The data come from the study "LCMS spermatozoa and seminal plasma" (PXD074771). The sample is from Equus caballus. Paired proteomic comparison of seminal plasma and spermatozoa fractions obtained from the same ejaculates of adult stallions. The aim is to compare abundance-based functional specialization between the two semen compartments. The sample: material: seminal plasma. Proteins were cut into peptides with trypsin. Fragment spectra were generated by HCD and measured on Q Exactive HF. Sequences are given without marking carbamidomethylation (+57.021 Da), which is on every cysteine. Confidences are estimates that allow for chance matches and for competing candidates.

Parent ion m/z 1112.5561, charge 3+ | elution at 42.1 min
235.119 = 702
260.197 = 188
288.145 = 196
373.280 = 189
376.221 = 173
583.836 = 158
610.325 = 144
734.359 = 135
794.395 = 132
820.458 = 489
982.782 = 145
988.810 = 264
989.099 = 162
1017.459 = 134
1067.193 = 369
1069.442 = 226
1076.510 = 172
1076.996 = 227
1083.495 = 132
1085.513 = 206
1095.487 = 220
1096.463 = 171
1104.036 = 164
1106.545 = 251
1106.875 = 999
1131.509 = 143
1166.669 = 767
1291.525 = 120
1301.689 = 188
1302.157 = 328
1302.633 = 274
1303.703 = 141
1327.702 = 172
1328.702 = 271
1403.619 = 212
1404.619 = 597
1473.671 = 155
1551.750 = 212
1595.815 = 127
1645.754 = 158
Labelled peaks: 260.197 [y2 +LK] | 373.280 [y3 +L] | 1166.669 [y10] | 583.836 [y10 2+] | 235.119 [b2 +HP] | 734.359 [b7] | 288.145 [b3-H2O] | 1302.633 [b12-NH3] | 1076.996 [b19-NH3 2+] | 1473.671 [b26-NH3 2+] | 1106.545 [prec-H2O 3+] | 1106.875 [prec-NH3 3+]
Possible peptides:
1. HPAENGKPNFLNCYVSGFHPPEIEIDLLK - about even, 60%
Precursor neutral mass: 3334.646 Da